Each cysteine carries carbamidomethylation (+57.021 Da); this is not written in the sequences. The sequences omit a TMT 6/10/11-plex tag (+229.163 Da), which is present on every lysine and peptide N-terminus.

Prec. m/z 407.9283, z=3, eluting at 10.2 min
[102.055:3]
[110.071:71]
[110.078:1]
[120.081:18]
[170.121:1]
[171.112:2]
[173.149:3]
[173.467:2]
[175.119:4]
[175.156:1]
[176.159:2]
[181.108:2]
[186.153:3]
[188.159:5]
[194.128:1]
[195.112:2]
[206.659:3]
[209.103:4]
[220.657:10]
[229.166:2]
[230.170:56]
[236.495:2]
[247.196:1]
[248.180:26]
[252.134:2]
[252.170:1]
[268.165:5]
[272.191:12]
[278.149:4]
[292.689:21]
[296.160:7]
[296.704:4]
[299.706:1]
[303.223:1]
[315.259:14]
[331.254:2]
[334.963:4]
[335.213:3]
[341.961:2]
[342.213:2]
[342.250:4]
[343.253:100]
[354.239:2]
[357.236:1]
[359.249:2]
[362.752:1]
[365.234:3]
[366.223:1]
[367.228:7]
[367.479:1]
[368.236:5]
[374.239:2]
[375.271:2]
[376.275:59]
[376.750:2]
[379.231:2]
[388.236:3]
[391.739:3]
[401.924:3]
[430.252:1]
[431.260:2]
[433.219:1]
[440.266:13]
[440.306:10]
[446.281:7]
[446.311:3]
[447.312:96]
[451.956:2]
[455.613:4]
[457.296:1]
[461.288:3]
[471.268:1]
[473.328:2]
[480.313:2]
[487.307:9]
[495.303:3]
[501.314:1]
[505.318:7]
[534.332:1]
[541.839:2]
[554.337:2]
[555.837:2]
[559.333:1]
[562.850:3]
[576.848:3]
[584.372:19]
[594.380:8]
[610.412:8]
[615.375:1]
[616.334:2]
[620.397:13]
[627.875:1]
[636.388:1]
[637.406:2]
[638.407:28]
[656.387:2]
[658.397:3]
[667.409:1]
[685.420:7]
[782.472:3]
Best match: LPPTHAK
Probability correct: 0.99
Modified residues: only the fixed ones
Chemical formula: C51[13C]8H98N12[15N]2O13
Monoisotopic mass: 1220.7647 Da
Precursor mass error: -1.3 ppm
Intensity explained: 69%
Backbone bonds with an ion: 6 of 6
From protein: Elongation factor 1-alpha (CTHT_0042620, G0SAK6)
Residues: 660-666
Organism: Chaetomium thermophilum
Order not shown by the fragments: none
What each peak is:
| m/z | ion |
|---|---|
| 376.28 | y1 |
| 447.31 | y2 |
| 584.37 | y3 |
| 292.69 | y3++ |
| 685.42 | y4 |
| 782.47 | y5 |
| 391.74 | y5++ |
| 440.27 | y6++ |
| 343.25 | b1 |
| 440.31 | b2 |
| 638.41 | b4 |
| 388.24 | b5++ |
| 359.25 | y1-NH3 |
| 667.41 | y4-H2O |
| 431.26 | y6-H2O++ |
| 620.40 | b4-H2O |
| 379.23 | b5-H2O++ |
| 315.26 | a1 |
| 610.41 | a4 |
| 401.92 | prec-H2O+++ |
| 181.11 | internal-HA-CO |
| 195.11 | internal-PP |
| 209.10 | internal-HA |
| 278.15 | internal-PPT-H2O |
| 296.16 | internal-PPT |
| 433.22 | internal-PPTH |
| 110.07 | immonium H |
| 230.17 | intact tag |

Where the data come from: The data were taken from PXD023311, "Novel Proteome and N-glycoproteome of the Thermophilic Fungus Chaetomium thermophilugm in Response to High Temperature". Species of origin: Thermochaetoides thermophila. The sample: strain: CGMCC 3.17990; material: mycelium; medium: CCM medium; time: 3 days growth; temperature: 30, 50 and 55 °C mixed in one TMT set; fraction: 2. Enzyme used for proteolysis: trypsin. Acquisition details: instrument Q Exactive Plus, fragmentation HCD.